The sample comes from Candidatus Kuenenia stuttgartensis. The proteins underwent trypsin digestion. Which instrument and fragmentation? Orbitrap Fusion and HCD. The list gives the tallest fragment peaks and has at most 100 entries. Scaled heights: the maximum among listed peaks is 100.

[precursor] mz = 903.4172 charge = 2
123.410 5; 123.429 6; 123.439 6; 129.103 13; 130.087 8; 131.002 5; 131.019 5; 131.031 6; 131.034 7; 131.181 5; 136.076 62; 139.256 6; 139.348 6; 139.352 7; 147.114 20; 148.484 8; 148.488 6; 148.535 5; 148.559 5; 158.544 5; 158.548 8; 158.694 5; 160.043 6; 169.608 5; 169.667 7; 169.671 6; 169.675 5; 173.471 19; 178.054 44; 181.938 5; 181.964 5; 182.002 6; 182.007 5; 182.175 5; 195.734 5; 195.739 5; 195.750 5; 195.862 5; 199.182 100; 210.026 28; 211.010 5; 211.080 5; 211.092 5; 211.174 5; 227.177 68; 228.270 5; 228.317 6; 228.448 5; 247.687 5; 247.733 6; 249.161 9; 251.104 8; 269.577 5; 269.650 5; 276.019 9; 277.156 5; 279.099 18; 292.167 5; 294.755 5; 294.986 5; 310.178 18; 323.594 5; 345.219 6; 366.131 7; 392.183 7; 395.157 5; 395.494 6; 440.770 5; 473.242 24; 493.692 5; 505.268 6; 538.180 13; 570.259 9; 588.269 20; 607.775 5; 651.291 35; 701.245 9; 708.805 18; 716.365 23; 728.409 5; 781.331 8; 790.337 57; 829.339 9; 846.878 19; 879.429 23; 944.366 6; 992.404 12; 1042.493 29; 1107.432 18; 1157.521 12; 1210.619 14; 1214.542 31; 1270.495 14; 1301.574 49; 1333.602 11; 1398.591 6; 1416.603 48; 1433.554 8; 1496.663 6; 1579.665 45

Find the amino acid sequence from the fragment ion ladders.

Precursor (2+) at m/z 903.4172: neutral mass 1804.820 Da.

The y-ion series, read from the C-terminus, with a start of 19.018 (water plus a proton):
y1 147.114: +128.096 = K
y2 310.178: +163.064 = Y
y3 473.242: +163.064 = Y
y4 588.269: +115.027 = D
y5 716.365: +128.096 = K
y6 879.429: +163.064 = Y
y7 1042.493: +163.064 = Y
y8 1157.521: +115.028 = D
y9 1214.542: +57.021 = G
y10 1301.574: +87.032 = S
y11 1416.603: +115.029 = D
y12 1579.665: +163.062 = Y
The gap from the last y ion to the whole peptide (MH+) is 226.16, which corresponds to maybe L/I + L/I

b series (read from the N-terminus; start 1.007, a proton):
b2 227.177: +226.170 = maybe L/I + L/I
b4 505.268: +278.091 = possibly D + Y, or F + M, or M + M(+15.99)
b? 1333.602: +828.334 = residues not identified by this step
b? 1496.663: +163.061 = Y
MH+ less water exceeds the last b ion by 291.15, corresponding to possibly K + Y

Sequence with mass gaps: <gap 226.170>YDSGDYYKDYYK.

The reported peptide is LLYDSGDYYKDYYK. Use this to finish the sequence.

226.170: LL, 226.168 by calculation
Its calculated mass is 1804.820 Da, and the precursor gives 1804.820.

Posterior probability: 99%
What each peak is: {"129.103": "y1-H2O", "130.087": "y1-NH3", "136.076": "imm(Y)", "147.114": "y1", "199.182": "a2", "227.177": "b2", "249.161": "int. LY-CO", "251.104": "int. YD-CO", "277.156": "int. LY", "279.099": "int. YD", "292.167": "y2-H2O", "310.178": "y2", "366.131": "int. YDS", "392.183": "int. LYD", "473.242": "y3", "505.268": "b4", "570.259": "y4-H2O", "588.269": "y4", "607.775": "y9++", "651.291": "y10++", "708.805": "y11++", "716.365": "y5", "781.331": "y12-H2O++", "790.337": "y12++", "846.878": "y13++", "879.429": "y6", "1042.493": "y7", "1157.521": "y8", "1214.542": "y9", "1301.574": "y10", "1333.602": "b11", "1398.591": "y11-H2O", "1416.603": "y11", "1496.663": "b12", "1579.665": "y12"}